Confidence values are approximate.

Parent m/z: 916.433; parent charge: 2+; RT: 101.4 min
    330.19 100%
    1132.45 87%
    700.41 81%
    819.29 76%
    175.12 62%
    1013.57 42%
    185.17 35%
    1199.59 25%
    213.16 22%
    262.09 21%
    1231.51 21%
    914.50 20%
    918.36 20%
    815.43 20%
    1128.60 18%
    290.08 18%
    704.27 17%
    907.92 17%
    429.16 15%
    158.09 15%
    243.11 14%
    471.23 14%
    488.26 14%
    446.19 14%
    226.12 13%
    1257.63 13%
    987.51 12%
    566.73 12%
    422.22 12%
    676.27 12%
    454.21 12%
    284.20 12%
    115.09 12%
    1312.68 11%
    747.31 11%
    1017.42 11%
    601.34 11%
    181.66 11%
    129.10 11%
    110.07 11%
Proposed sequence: C(cam)EREEDVVDVINQAR [high]
Mods: carbamidomethylation on C1
Residues the ladder does not order: C1-E2, N12-A14
Fragment matches:
1132.45,b9
700.41,y6
819.29,b6
175.12,y1
1013.57,y9
185.17,internal VI-CO
213.16,internal VI
262.09,a2
1231.51,b10
914.50,y8
918.36,b7
815.43,y7
1128.60,y10
290.08,b2
704.27,b5
907.92,parent-NH3²⁺
429.16,b3-NH3
158.09,y1-NH3
243.11,internal NQ
471.23,y4-NH3
488.26,y4
446.19,b3
1257.63,y11
566.73,b9²⁺
676.27,a5
1017.42,b8
601.34,y5

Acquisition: Sample species: Mycobacterium tuberculosis H37Rv. Proteolysis: trypsin. The peptides were measured on Orbitrap Eclipse.